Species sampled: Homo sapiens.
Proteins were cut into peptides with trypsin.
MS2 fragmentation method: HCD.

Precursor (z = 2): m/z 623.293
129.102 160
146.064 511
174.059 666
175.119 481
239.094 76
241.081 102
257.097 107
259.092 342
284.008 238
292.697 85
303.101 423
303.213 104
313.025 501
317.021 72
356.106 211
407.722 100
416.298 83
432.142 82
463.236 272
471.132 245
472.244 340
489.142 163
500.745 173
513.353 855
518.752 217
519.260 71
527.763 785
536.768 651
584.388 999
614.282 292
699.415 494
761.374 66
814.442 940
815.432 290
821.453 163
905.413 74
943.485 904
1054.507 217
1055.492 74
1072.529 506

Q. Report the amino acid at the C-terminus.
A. Arginine [R].

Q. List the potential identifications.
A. [+42.0106]-MEEDDAPIKR [99%]

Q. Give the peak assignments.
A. 584.388: y5 | 814.442: y7 | 943.485: y8 | 513.353: y4 | 527.763: y9-H2O++ | 174.059: b1 | 536.768: y9++ | 146.064: a1 | 1072.529: y9 | 699.415: y6 | 175.119: y1 | 303.101: b2 | 259.092: EE internal | 472.244: y8++ | 614.282: p-H2O++ | 463.236: y8-H2O++ | 1054.507: y9-H2O | 303.213: y2 | 241.081: EE-H2O internal | 407.722: y7++ | 292.697: y5++ | 416.298: y3 | 432.142: b3 | 1055.492: y9-NH3